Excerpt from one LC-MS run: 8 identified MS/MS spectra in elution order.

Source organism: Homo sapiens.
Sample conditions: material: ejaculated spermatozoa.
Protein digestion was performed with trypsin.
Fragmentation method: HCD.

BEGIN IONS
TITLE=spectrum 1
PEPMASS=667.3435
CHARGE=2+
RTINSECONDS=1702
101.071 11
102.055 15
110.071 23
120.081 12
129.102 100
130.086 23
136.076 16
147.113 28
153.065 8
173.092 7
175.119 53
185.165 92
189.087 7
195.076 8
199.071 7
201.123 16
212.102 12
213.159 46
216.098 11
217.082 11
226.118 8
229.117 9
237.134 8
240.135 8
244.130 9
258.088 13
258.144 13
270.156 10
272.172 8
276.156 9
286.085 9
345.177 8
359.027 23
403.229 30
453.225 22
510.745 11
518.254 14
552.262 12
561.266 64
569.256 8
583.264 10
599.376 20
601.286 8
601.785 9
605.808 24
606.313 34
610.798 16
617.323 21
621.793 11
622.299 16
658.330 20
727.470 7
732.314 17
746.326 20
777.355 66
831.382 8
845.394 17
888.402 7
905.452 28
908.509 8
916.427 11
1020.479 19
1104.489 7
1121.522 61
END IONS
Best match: LVTDKC[+57.0215]VDLDR 99%
Identified fragments: 175.119 = y(1) | 185.165 = a(2) | 189.087 = TD-CO internal | 199.071 = TD-H2O internal | 201.123 = VT internal | 213.159 = b(2) | 217.082 = TD internal | 229.117 = DL internal | 244.130 = DK internal | 345.177 = TDK internal | 403.229 = y(3) | 453.225 = y(7)^2 | 510.745 = y(8)^2 | 518.254 = y(4) | 552.262 = y(9)-H2O^2 | 561.266 = y(9)^2 | 610.798 = y(10)^2 | 617.323 = y(5) | 658.330 = precursor-H2O^2 | 777.355 = y(6) | 905.452 = y(7) | 1020.479 = y(8) | 1104.489 = y(9)-NH3 | 1121.522 = y(9)

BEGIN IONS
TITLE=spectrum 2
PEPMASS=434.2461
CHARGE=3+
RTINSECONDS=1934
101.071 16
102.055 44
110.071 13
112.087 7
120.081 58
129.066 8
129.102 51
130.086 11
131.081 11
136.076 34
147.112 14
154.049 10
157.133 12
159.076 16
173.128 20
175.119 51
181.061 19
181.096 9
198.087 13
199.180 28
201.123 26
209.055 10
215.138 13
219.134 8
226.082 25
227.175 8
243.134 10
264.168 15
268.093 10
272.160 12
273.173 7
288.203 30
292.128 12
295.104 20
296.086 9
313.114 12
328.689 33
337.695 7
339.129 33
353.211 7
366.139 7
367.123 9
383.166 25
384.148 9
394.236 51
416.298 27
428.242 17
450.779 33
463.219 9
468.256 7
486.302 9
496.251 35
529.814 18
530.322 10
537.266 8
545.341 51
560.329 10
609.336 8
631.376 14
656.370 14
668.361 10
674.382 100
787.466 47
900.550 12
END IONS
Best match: QNSALLEEKLR 99%
Identified fragments: 101.071 = a(1) | 102.055 = imm(E) | 112.087 = imm(R-NH3) | 131.081 = SA-CO internal | 159.076 = SA internal | 175.119 = y(1) | 199.180 = LL-CO internal | 215.138 = LE-CO internal | 226.082 = b(2)-NH3 | 227.175 = LL internal | 243.134 = LE internal | 264.168 = y(4)-H2O^2 | 272.160 = SAL internal | 273.173 = y(4)^2 | 288.203 = y(2) | 313.114 = b(3)-NH3 | 328.689 = y(5)-H2O^2 | 337.695 = y(5)^2 | 383.166 = b(4)-H2O | 384.148 = b(4)-NH3 | 394.236 = y(6)^2 | 416.298 = y(3) | 428.242 = precursor-H2O^3 | 450.779 = y(7)^2 | 486.302 = y(8)^2 | 496.251 = b(5)-H2O | 529.814 = y(9)^2 | 545.341 = y(4) | 609.336 = b(6)-H2O | 656.370 = y(5)-H2O | 674.382 = y(5) | 787.466 = y(6) | 900.550 = y(7)

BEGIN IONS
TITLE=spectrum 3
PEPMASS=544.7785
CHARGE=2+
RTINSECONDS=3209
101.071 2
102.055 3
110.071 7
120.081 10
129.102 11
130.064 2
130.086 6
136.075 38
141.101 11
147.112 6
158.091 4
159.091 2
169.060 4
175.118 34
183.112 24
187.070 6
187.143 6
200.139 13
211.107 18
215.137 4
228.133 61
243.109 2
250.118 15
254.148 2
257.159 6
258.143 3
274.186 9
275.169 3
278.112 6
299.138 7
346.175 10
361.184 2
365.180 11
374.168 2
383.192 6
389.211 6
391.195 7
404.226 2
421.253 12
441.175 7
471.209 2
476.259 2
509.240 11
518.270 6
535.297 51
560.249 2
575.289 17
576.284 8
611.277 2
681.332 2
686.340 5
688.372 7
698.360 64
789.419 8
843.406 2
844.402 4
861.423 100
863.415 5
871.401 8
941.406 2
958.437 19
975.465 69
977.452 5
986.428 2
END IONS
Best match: INYYNFVR 99%
Identified fragments: 120.081 = imm(F) | 136.075 = imm(Y) | 158.091 = y(1)-NH3 | 175.118 = y(1) | 200.139 = a(2) | 211.107 = b(2)-NH3 | 228.133 = b(2) | 250.118 = NY-CO internal | 257.159 = y(2)-NH3 | 274.186 = y(2) | 278.112 = NY internal | 361.184 = NFV internal | 374.168 = b(3)-NH3 | 391.195 = b(3) | 404.226 = y(3)-NH3 | 421.253 = y(3) | 441.175 = NYY internal | 518.270 = y(4)-NH3 | 535.297 = y(4) | 681.332 = y(5)-NH3 | 698.360 = y(5) | 844.402 = y(6)-NH3 | 861.423 = y(6) | 958.437 = y(7)-NH3 | 975.465 = y(7)

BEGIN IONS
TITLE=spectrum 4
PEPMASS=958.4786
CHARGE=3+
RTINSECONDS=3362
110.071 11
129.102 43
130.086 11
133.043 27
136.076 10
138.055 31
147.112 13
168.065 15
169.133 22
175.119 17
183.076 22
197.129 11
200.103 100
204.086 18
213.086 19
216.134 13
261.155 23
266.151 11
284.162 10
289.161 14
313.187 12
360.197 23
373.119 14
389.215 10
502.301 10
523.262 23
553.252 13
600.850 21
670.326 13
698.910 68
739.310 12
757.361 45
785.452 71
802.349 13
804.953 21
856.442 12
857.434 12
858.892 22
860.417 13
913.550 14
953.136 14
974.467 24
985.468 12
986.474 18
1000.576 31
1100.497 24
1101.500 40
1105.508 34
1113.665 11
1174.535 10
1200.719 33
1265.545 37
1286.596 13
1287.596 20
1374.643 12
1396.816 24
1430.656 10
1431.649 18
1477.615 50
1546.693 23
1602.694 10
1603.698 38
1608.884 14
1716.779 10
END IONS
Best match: SPLRDQYNMC[+57.0215]PDPVSLSKPSVLQNK 99%
Identified fragments: 129.102 = y(1)-H2O | 130.086 = y(1)-NH3 | 133.043 = imm(C(cam)) | 136.076 = imm(Y) | 147.112 = y(1) | 261.155 = y(2) | 266.151 = PVS-H2O internal | 284.162 = PVS internal | 313.187 = SKP internal | 373.119 = C[+57.0215]PD internal | 389.215 = y(3) | 502.301 = y(4) | 553.252 = b(9)^2 | 600.850 = y(11)^2 | 698.910 = y(13)^2 | 739.310 = b(12)^2 | 785.452 = y(7) | 804.953 = y(15)^2 | 860.417 = b(7) | 913.550 = y(8) | 974.467 = b(8) | 1000.576 = y(9) | 1105.508 = b(9) | 1113.665 = y(10) | 1265.545 = b(10) | 1396.816 = y(13) | 1477.615 = b(12) | 1608.884 = y(15)

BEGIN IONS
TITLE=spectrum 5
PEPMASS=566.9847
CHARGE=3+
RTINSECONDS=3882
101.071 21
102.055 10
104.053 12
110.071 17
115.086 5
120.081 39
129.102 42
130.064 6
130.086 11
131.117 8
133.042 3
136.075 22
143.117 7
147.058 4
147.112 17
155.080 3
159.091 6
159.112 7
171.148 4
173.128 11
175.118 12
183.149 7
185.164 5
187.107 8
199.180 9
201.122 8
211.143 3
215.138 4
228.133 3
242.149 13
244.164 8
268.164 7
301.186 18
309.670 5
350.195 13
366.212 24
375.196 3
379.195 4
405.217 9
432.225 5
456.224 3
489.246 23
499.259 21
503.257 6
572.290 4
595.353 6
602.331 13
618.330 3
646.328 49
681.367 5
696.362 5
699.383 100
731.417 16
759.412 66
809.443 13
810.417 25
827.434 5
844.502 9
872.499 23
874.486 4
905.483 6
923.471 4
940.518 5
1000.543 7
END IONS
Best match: AGRVDFILQPLGMGPK 99%
Identified fragments: 101.071 = a(2) | 104.053 = imm(M) | 120.081 = imm(F) | 129.102 = y(1)-H2O | 130.086 = y(1)-NH3 | 147.112 = y(1) | 155.080 = GP internal | 183.149 = PL-CO internal | 211.143 = PL internal | 242.149 = LQ internal | 244.164 = y(2) | 268.164 = PLG internal | 301.186 = y(3) | 350.195 = y(7)^2 | 432.225 = y(4) | 456.224 = PLGMG internal | 489.246 = y(5) | 499.259 = b(5) | 602.331 = y(6) | 618.330 = a(6) | 646.328 = b(6) | 699.383 = y(7) | 731.417 = a(7) | 759.412 = b(7) | 810.417 = y(8)-NH3 | 827.434 = y(8) | 844.502 = a(8) | 872.499 = b(8) | 940.518 = y(9)

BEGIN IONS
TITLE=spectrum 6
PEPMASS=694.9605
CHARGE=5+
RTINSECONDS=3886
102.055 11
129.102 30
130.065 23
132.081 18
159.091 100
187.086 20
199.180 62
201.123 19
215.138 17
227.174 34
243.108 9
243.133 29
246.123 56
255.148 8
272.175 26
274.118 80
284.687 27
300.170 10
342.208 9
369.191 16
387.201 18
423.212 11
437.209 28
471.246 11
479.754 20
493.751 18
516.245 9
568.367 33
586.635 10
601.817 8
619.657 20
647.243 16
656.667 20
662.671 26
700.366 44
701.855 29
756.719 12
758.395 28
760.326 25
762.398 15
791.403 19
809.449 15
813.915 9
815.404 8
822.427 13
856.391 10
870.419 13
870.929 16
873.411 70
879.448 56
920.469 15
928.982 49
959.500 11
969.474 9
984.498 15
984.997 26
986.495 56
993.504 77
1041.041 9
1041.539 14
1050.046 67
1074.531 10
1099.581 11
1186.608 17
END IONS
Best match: ILDKC[+57.0215]NELLSWLEVNQLAEKDEFDHKRK 99%
Identified fragments: 102.055 = imm(E) | 129.102 = y(1)-H2O | 159.091 = imm(W) | 199.180 = a(2) | 201.123 = LS internal | 215.138 = EL-CO internal | 227.174 = b(2) | 243.108 = NQ internal | 243.133 = EL internal | 246.123 = SW-CO internal | 272.175 = WL-CO internal | 274.118 = SW internal | 284.687 = y(4)^2 | 300.170 = WL internal | 369.191 = LSW-H2O internal | 387.201 = LSW internal | 437.209 = b(7)^2 | 471.246 = y(7)-H2O^2 | 493.751 = b(8)^2 | 516.245 = SWLE internal | 568.367 = y(4) | 586.635 = y(14)^3 | 601.817 = y(9)^2 | 619.657 = y(15)^3 | 662.671 = y(16)^3 | 700.366 = y(17)^3 | 701.855 = y(11)^2 | 758.395 = y(12)^2 | 762.398 = y(18)^3 | 791.403 = y(19)^3 | 813.915 = y(13)-NH3^2 | 822.427 = y(13)^2 | 856.391 = b(7)-NH3 | 870.929 = y(14)-NH3^2 | 873.411 = b(7) | 879.448 = y(14)^2 | 920.469 = y(15)-NH3^2 | 928.982 = y(15)^2 | 959.500 = y(7) | 969.474 = b(8)-NH3 | 984.498 = y(16)-H2O^2 | 984.997 = y(16)-NH3^2 | 986.495 = b(8) | 993.504 = y(16)^2 | 1041.041 = y(17)-H2O^2 | 1041.539 = y(17)-NH3^2 | 1050.046 = y(17)^2 | 1074.531 = y(8) | 1099.581 = b(9) | 1186.608 = b(10)

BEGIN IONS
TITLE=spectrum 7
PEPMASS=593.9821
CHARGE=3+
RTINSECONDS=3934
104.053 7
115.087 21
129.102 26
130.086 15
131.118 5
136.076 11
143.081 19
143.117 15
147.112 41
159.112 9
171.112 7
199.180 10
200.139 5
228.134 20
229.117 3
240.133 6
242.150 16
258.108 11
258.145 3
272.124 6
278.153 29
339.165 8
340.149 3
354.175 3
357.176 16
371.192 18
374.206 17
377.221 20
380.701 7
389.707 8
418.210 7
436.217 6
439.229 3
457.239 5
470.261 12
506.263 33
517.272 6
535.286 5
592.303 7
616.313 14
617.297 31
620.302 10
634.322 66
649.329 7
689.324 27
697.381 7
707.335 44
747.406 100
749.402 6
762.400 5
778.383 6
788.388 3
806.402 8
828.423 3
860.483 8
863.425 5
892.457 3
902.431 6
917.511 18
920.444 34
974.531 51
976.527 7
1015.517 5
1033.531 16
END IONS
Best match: AAEKGYSVGGLLQEVMK 99%
Identified fragments: 104.053 = imm(M) | 115.087 = a(2) | 129.102 = y(1)-H2O | 130.086 = y(1)-NH3 | 136.076 = imm(Y) | 143.081 = b(2) | 143.117 = GL-CO internal | 147.112 = y(1) | 171.112 = GL internal | 228.134 = GGL internal | 229.117 = EV internal | 240.133 = EK-H2O internal | 242.150 = LQ internal | 258.108 = QE internal | 258.145 = EK internal | 272.124 = b(3) | 278.153 = y(2) | 339.165 = QEV-H2O internal | 354.175 = b(7)^2 | 357.176 = QEV internal | 371.192 = LQE internal | 374.206 = y(6)^2 | 377.221 = y(3) | 436.217 = KGYS internal | 439.229 = b(5)-H2O | 457.239 = b(5) | 470.261 = LQEV internal | 506.263 = y(4) | 517.272 = b(11)^2 | 616.313 = y(5)-H2O | 617.297 = y(5)-NH3 | 620.302 = b(6) | 634.322 = y(5) | 689.324 = b(7)-H2O | 707.335 = b(7) | 747.406 = y(6) | 788.388 = b(8)-H2O | 806.402 = b(8) | 860.483 = y(7) | 863.425 = b(9) | 892.457 = a(10) | 902.431 = b(10)-H2O | 917.511 = y(8) | 920.444 = b(10) | 974.531 = y(9) | 1015.517 = b(11)-H2O | 1033.531 = b(11)

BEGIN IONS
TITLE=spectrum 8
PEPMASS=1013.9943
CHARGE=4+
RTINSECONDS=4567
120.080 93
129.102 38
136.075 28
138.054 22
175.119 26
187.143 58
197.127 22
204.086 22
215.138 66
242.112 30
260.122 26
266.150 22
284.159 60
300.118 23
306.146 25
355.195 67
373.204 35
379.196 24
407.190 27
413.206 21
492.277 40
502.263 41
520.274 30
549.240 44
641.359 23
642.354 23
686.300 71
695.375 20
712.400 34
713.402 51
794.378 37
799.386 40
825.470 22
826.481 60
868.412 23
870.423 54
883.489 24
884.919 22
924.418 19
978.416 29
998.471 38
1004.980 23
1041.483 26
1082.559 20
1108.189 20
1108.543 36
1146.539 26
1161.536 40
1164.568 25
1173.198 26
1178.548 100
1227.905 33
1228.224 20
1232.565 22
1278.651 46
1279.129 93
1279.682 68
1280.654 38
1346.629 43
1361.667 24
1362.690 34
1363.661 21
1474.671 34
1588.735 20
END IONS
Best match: LTSAFPDSLYEC[+57.0215]LPAKGTGSAEAVLQNAYQAIHNEMR 90%
Identified fragments: 120.080 = imm(F) | 136.075 = imm(Y) | 175.119 = y(1) | 187.143 = a(2) | 197.127 = b(2)-H2O | 215.138 = b(2) | 242.112 = TSA-H2O internal | 260.122 = TSA internal | 284.159 = b(3)-H2O | 300.118 = PDS internal | 355.195 = b(4)-H2O | 373.204 = b(4) | 407.190 = TSAF internal | 492.277 = a(5) | 502.263 = b(5)-H2O | 520.274 = b(5) | 549.240 = y(4) | 686.300 = y(5) | 794.378 = y(13)^2 | 799.386 = y(6) | 870.423 = y(7) | 998.471 = y(8) | 1004.980 = b(19)^2 | 1161.536 = y(9) | 1178.548 = y(32)^3 | 1232.565 = y(10) | 1278.651 = y(24)^2 | 1346.629 = y(11) | 1474.671 = y(12)